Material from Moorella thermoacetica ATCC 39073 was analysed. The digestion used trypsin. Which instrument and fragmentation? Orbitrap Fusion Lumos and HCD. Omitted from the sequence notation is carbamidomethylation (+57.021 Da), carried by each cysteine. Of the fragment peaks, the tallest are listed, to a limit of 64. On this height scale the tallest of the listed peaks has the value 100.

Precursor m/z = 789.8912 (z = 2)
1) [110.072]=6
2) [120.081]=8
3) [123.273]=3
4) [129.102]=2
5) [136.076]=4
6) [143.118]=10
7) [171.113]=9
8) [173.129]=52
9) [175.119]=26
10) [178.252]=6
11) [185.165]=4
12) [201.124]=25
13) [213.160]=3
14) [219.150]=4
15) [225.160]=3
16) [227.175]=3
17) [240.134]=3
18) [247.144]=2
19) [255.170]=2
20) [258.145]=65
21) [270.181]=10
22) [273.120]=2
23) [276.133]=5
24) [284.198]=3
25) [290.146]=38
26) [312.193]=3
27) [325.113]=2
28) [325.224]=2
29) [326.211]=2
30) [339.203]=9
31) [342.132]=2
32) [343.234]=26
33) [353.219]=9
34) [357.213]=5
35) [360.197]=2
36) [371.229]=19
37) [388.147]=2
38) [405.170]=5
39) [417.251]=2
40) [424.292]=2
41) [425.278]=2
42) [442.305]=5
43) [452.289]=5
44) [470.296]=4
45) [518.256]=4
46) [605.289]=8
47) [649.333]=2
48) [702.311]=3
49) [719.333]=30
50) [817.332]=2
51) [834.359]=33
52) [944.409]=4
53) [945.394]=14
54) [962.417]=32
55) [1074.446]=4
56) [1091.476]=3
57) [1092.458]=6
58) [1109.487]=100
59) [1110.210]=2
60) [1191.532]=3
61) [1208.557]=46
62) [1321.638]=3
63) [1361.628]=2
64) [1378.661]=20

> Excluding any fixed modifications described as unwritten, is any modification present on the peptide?
Modifications to report: none.

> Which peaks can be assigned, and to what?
[(120.081, "immonium F"), (143.118, "int. IG-CO"), (171.113, "int. IG"), (173.129, "a2"), (175.119, "y1"), (185.165, "int. LV-CO"), (201.124, "b2"), (213.160, "int. LV"), (219.150, "int. VF-CO"), (240.134, "b3-H2O"), (247.144, "int. VF"), (258.145, "b3"), (270.181, "int. GLV"), (273.120, "y2-NH3"), (276.133, "int. FQ"), (284.198, "int. IGL"), (290.146, "y2"), (343.234, "a4"), (353.219, "b4-H2O"), (371.229, "b4"), (388.147, "y3-NH3"), (405.170, "y3"), (417.251, "int. GLVF"), (442.305, "a5"), (452.289, "b5-H2O"), (470.296, "b5"), (518.256, "y4"), (605.289, "y5"), (702.311, "y6-NH3"), (719.333, "y6"), (817.332, "y7-NH3"), (834.359, "y7"), (944.409, "y8-H2O"), (945.394, "y8-NH3"), (962.417, "y8"), (1091.476, "y9-H2O"), (1092.458, "y9-NH3"), (1109.487, "y9"), (1191.532, "y10-NH3"), (1208.557, "y10"), (1321.638, "y11"), (1361.628, "y12-NH3"), (1378.661, "y12")]

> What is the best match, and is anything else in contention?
{"SIGLVFQDNSLDDR": "99%"}

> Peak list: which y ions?
y1, y2, y3, y4, y5, y6, y7, y8, y9, y10, y11 and y12.

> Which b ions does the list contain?
b2, b3, b4 and b5.

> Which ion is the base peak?
The signal at m/z 1109.487 is annotated y9: the last 9 residues (FQDNSLDDR), charge 1+.

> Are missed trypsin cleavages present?
Missed cleavages: none.